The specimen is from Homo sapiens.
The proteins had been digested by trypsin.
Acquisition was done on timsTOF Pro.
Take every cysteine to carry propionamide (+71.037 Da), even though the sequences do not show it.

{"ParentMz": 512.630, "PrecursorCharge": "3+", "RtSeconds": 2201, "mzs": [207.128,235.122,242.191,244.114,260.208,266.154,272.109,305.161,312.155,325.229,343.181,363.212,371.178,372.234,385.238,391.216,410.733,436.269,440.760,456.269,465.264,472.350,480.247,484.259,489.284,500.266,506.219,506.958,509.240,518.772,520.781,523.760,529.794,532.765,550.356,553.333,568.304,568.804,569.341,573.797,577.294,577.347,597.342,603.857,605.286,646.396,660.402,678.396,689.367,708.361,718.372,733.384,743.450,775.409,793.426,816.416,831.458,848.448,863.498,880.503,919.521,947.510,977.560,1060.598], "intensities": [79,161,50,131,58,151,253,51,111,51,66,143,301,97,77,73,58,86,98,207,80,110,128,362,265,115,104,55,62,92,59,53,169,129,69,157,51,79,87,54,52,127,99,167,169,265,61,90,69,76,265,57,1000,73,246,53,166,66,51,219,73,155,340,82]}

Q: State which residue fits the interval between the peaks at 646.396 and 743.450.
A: The two peaks differ by 97.054; this matches proline (P), residue mass 97.053.

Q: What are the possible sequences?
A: {"DTLTKPHPCVLLK": "99%"}

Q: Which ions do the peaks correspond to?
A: 235.122 = internal PH; 244.114 = internal PC-28; 272.109 = internal PC; 312.155 = b3-18; 363.212 = internal KPH; 371.178 = internal PCV; 440.760 = y7(2+); 472.350 = y4; 484.259 = internal PCVL; 489.284 = y8(2+); 506.219 = internal PHPC; 523.760 = b9-18(2+); 532.765 = b9(2+); 553.333 = y9(2+); 597.342 = internal PCVLL; 603.857 = y10(2+); 605.286 = internal PHPCV; 646.396 = y5; 660.402 = y11(2+); 718.372 = internal PHPCVL; 743.450 = y6; 775.409 = b7-18; 793.426 = b7; 880.503 = y7; 977.560 = y8

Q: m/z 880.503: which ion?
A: m/z 880.503 is assigned as y7, that is, the last 7 residues (HPCVLLK), charge 1+.

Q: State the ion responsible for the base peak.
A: The peak at m/z 743.450 is the ion y6, which here means the last 6 residues (PCVLLK), charge 1+.

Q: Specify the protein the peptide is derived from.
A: Copine-6 (CPNE6, O95741), residues 35 to 47.

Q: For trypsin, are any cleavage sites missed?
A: No site was missed.